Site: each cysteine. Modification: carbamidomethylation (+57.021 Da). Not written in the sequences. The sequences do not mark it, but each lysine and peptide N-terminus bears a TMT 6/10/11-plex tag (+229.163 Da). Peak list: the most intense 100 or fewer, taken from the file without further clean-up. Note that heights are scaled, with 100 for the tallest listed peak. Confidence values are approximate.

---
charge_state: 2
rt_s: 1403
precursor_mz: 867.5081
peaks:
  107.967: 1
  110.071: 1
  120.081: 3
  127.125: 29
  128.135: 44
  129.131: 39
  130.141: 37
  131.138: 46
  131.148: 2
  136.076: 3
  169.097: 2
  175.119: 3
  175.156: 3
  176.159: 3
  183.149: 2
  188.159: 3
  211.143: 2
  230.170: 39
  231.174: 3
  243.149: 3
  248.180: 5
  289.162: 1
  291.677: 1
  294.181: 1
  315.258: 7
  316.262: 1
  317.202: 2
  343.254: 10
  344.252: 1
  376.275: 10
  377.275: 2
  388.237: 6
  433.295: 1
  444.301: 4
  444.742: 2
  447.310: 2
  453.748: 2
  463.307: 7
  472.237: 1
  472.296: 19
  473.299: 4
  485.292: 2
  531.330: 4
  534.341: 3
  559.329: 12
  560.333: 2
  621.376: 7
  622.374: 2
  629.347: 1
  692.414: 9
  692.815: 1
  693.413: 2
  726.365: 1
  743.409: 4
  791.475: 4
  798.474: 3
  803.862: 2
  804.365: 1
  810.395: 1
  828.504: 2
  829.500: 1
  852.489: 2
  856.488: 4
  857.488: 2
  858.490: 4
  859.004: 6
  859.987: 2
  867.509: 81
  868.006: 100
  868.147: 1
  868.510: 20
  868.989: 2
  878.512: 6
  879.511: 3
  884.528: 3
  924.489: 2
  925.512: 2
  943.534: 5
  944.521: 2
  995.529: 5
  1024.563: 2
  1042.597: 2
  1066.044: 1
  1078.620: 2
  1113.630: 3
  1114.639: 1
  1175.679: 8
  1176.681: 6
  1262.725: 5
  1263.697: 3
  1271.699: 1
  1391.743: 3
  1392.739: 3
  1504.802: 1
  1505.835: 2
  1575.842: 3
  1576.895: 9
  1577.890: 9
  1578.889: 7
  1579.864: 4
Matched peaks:
376.28 y(1)
463.31 y(2)
534.34 y(3)
621.38 y(4)
692.41 y(5)
791.48 y(6)
878.51 y(7)
1078.62 y(9)
1175.68 y(10)
1262.73 y(11)
1391.74 y(12)
343.25 b(1)
472.30 b(2)
559.33 b(3)
743.41 b(5)
856.49 b(6)
943.53 b(7)
1042.60 b(8)
1113.63 b(9)
1271.70 b(11)
925.51 b(7)-H2O
315.26 a(1)
444.30 a(2)
531.33 a(3)
828.50 a(6)
858.49 prec-H2O++
859.00 prec-NH3++
867.51 prec++
230.17 intact tag
127.13 reporter
128.14 reporter
129.13 reporter
130.14 reporter
131.14 reporter
131.15 reporter
231.17 intact tag iso1
316.26 a(1) iso1
377.28 y(1) iso1
473.30 b(2) iso1
560.33 b(3) iso1
622.37 y(4) iso1
693.41 y(5) iso1
829.50 a(6) iso1
857.49 b(6) iso1
868.01 prec++ iso1
868.51 prec++ iso2
879.51 y(7) iso1
1114.64 b(9) iso1
1176.68 y(10) iso1
1392.74 y(12) iso1
Hits: {"LESPSLSVASASK": "very strong, 99%"}
Chemical formula: C70[13C]8H134N16[15N]2O25
Mass error: +2.3 ppm
Cleavages seen: 12 of 12
From protein: Pyrroline-5-carboxylate reductase (PYCR1, A0A1D5PKK0)

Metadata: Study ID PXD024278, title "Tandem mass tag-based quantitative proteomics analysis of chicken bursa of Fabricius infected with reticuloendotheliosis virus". The biological material was derived from Gallus gallus. The sample: strain: specific-pathogen-free chicken; material: bursa of Fabricius; fraction: 5. Digestion enzyme: trypsin. Instrument: Q Exactive Plus; fragmentation: HCD.